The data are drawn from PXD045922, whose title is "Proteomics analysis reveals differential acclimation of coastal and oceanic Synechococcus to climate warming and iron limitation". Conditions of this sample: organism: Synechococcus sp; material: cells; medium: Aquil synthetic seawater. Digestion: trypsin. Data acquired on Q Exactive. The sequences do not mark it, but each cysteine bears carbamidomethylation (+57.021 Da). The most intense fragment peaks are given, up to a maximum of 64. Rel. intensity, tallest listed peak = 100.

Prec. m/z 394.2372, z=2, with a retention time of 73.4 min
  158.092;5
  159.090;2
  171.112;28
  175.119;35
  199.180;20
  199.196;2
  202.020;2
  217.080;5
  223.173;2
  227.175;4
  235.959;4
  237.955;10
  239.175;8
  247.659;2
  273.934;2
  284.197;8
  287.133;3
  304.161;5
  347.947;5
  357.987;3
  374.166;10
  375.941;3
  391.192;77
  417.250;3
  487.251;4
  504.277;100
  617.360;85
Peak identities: y4+ at 504.277, y5+ at 617.360, y3+ at 391.192, y1+ at 175.119, b2+ at 171.112, internal LL-CO at 199.180, y3-NH3+ at 374.166, b3+ at 284.197, internal SE at 217.080, y1-NH3+ at 158.092, y2+ at 304.161, y4-NH3+ at 487.251, internal LL at 227.175, y2-NH3+ at 287.133
Putative peptide: GLLLSER
Certainty: 0.99
Monoisotopic mass: 786.4600 Da
Matched intensity: 89%
Cleavages seen: 5 of 6
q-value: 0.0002
Order taken from the database: G1-L2